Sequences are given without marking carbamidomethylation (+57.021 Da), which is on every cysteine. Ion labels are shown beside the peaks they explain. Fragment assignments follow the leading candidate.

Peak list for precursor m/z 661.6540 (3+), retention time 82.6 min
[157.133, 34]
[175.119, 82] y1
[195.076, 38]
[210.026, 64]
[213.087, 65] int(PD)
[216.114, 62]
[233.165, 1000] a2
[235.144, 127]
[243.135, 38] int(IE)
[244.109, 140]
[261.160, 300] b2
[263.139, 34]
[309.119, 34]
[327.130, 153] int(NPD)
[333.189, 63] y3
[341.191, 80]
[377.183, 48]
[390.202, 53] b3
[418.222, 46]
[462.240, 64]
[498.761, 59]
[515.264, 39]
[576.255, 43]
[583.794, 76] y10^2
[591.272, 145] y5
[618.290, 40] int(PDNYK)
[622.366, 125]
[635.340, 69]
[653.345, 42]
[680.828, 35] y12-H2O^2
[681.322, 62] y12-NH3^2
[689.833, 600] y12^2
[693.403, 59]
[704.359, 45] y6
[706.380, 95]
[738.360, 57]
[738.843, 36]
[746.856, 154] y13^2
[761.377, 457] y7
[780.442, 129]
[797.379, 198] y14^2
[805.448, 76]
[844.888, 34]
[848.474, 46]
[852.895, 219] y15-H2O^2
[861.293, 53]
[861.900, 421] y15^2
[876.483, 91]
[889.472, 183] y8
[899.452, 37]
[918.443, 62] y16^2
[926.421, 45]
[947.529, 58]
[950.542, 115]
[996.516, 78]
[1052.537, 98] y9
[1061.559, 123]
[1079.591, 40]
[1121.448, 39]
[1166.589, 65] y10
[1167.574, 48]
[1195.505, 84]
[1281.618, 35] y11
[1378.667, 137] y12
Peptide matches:
1) FIETNPDNYKGIEESAR, secure
Modifications: none
Calculated monoisotopic mass: 1981.9381 Da
Matched intensity: 66%
Cleavages seen: 14 of 16
Source protein: Solute-binding protein family 3/N-terminal domain-containing protein (PA3313, Q9HYT1)
Residues: 313-329
Organism: Pseudomonas aeruginosa

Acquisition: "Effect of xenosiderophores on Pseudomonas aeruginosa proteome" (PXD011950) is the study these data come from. Biological source: Pseudomonas aeruginosa PAO1. The study asks how Pseudomonas aeruginosa changes its proteome when it senses siderophores made by other microbes (xenosiderophores). PAO1 was grown under iron starvation with or without different xenosiderophores, and cell lysates were analysed by shotgun proteomics in biological triplicates. Sample conditions: strain: PAO1; material: cell lysate; medium: iron-starvation medium. Proteolysis was carried out with trypsin. The instrument in this experiment was Q Exactive.